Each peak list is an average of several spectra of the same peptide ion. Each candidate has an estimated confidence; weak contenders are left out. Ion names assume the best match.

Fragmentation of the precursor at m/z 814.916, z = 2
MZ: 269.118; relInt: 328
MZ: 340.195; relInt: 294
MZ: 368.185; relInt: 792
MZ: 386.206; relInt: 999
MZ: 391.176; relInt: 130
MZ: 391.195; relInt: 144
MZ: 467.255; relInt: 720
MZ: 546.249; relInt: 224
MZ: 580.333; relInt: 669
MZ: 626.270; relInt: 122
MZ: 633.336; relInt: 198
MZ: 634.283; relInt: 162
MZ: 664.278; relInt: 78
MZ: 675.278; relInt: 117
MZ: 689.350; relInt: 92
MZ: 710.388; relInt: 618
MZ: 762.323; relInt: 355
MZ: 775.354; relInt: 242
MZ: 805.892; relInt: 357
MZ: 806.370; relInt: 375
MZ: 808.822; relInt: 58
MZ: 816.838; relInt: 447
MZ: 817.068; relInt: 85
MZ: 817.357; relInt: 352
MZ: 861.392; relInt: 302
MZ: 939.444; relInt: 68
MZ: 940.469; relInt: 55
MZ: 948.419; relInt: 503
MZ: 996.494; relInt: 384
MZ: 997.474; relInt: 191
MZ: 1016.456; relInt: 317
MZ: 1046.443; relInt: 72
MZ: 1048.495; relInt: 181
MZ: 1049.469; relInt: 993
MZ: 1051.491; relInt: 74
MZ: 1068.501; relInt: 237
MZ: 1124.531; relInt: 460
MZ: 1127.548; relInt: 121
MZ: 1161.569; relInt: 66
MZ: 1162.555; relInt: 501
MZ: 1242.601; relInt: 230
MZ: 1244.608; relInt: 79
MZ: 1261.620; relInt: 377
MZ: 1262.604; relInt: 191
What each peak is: y6 (546.25), y8 +ES (762.32), y9 +V (861.39), y10 +S (948.42), y11 +T (1049.47), y12 +I (1162.56), y13 +V (1261.62), b4 (269.12), b5 +V (368.19), b6 +V (467.26), b7 +I (580.33), b11 (996.49), y13-NH3 (1244.61), a5 (340.20), parent-H2O(2+) (805.89), parent-NH3(2+) (806.37), y13 13C (1262.60)
Best candidate: PGGGVVITSVESGGN[+0.9840]AAR, probability 0.90
Modifications: deamidation on N15; Calculated mass: 1627.8166 Da; Intensity explained: 56%; Backbone bonds with an ion: 9 of 17

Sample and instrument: This sample is of Zea mays origin. The technique used to fragment the peptides was CID.